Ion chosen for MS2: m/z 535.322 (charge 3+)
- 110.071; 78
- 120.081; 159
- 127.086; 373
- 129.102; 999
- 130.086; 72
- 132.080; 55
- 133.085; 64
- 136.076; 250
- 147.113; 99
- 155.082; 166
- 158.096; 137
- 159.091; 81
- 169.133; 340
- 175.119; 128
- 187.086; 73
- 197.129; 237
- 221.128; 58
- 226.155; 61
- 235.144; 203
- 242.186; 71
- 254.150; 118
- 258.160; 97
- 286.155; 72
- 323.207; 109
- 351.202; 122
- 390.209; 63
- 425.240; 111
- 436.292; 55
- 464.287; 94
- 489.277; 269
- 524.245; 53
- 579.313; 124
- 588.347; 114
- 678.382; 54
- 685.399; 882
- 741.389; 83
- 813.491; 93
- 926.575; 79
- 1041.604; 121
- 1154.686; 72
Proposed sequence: VPGPVLDLKPVVTNR [confident]
Mods: none
Elemental formula: C73H126N20O20
Calculated monoisotopic mass: 1602.9457 Da
Matched intensity: 59%
Taxon: Homo sapiens
Stretches of unproven order: V1-P2, T13-N14
Labelled peaks: 175.119 [y1]; 390.209 [y3]; 489.277 [y4]; 588.347 [y5]; 685.399 [y6]; 813.491 [y7]; 926.575 [y8]; 1041.604 [y9]; 1154.686 [y10]; 197.129 [b2]; 254.150 [b3]; 351.202 [b4]; 678.382 [b7]; 169.133 [a2]; 226.155 [a3]; 323.207 [a4]; 127.086 [int PG-CO]; 155.082 [int PG]; 242.186 [int LK]; 425.240 [int PVLD]; 464.287 [int PGPVL]; 579.313 [int PGPVLD]

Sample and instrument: Organism of origin: Homo sapiens. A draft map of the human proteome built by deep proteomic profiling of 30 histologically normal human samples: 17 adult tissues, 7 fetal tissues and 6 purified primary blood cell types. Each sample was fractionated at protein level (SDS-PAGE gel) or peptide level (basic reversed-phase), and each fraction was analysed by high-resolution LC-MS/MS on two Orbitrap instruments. Sample conditions: clinical group: histologically normal; time: adult; material: heart; extract: basic reversed-phase peptide fractionation; method: basic reversed-phase fractionation, LTQ Orbitrap Elite; fraction: 17. Fragmentation technique: HCD.